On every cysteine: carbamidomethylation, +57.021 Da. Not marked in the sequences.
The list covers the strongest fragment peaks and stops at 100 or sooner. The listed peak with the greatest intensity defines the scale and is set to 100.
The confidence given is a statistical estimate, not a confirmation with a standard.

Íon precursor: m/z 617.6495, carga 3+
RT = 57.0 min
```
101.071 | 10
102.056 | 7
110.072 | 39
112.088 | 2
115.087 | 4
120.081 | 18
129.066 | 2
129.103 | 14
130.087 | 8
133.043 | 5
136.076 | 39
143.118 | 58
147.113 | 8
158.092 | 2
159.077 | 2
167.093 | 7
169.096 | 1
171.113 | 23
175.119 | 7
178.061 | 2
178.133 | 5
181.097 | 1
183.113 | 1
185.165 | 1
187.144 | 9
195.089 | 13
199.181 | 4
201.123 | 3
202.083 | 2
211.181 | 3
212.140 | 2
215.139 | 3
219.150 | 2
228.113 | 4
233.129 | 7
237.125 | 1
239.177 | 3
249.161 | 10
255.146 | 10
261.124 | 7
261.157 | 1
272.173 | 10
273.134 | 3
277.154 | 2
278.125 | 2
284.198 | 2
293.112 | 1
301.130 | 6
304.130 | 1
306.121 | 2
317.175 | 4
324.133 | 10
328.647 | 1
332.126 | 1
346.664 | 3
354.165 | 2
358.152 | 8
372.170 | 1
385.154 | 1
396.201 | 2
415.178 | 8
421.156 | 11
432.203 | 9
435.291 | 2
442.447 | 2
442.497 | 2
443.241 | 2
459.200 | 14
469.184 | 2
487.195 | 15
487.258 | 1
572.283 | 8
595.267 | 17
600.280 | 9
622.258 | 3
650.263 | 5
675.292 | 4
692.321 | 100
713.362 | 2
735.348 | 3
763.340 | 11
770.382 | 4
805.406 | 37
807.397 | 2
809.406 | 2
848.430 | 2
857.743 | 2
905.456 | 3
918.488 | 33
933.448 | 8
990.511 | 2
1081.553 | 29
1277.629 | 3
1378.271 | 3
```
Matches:
1. GLLYEGHYILPYCPR, 99%
Modified residues: only the fixed ones | Formula: C87H127N21O22S | Calculated monoisotopic mass: 1849.9185 Da | Precursor error: +4.4 ppm | Intensity explained: 72% | Observed mass: 1849.927 Da
Marked peaks: 175.119 = y1 | 272.173 = y2 | 432.203 = y3 | 595.267 = y4 | 692.321 = y5 | 346.664 = y5^2 | 805.406 = y6 | 918.488 = y7 | 1081.553 = y8 | 171.113 = b2 | 284.198 = b3 | 770.382 = b7 | 933.448 = b8 | 158.092 = y1-NH3 | 255.146 = y2-NH3 | 415.178 = y3-NH3 | 675.292 = y5-NH3 | 143.118 = a2 | 905.456 = a8 | 167.093 = int. GH-CO | 195.089 = int. GH | 233.129 = int. PY-CO | 249.161 = int. LY-CO | 261.124 = int. PY | 273.134 = int. HY-CO | 277.154 = int. LY | 293.112 = int. YE | 301.130 = int. HY | 306.121 = int. EGH-H2O | 324.133 = int. EGH | 358.152 = int. GHY | 421.156 = int. PYC | 487.195 = int. YEGH | 102.056 = imm E | 110.072 = imm H | 112.088 = imm R-NH3 | 133.043 = imm C(cam) | 136.076 = imm Y

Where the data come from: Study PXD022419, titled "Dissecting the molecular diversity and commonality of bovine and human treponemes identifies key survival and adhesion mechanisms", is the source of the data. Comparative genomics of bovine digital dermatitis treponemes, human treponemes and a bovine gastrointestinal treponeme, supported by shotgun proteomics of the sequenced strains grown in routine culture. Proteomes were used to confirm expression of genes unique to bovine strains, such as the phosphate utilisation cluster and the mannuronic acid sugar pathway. enzyme=trypsin. Data acquired on Q Exactive.